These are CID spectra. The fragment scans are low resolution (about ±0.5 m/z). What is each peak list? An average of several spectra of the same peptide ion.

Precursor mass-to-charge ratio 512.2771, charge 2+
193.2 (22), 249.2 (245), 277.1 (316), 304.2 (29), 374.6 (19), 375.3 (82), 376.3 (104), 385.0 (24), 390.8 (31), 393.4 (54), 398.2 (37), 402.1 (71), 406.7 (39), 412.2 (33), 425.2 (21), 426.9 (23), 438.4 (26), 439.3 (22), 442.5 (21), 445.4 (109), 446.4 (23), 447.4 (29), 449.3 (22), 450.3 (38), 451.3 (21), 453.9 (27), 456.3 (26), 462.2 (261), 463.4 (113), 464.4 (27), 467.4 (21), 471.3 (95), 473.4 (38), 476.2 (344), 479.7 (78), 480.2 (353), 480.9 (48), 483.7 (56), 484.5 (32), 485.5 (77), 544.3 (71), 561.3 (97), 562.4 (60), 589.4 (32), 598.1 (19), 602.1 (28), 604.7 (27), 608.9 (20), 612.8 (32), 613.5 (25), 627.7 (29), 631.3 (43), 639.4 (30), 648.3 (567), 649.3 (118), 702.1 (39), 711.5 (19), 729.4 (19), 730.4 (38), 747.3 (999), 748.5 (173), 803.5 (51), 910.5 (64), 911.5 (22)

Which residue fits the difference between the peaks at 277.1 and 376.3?
Taking the difference yields 99.2, in agreement with valine (V), residue mass 99.1.

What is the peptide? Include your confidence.
IYVSVSNNK
Reliability: firm, 99%
Alternative assignments: none in contention

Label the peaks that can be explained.
y3 at 375.3 | y4 at 462.2 | y5 at 561.3 | y6 at 648.3 | y7 at 747.3 | y8 at 910.5 | b2 at 277.1 | b3 at 376.3 | y7-H2O at 729.4 | y7-NH3 at 730.4 | a2 at 249.2 | b4-H2O or y4-NH3 at 445.4 | y8 13C at 911.5

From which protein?
Protein get1 (get1, Q9HGM2), residues 33 to 41.

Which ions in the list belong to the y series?
y3, y4, y5, y6, y7 and y8.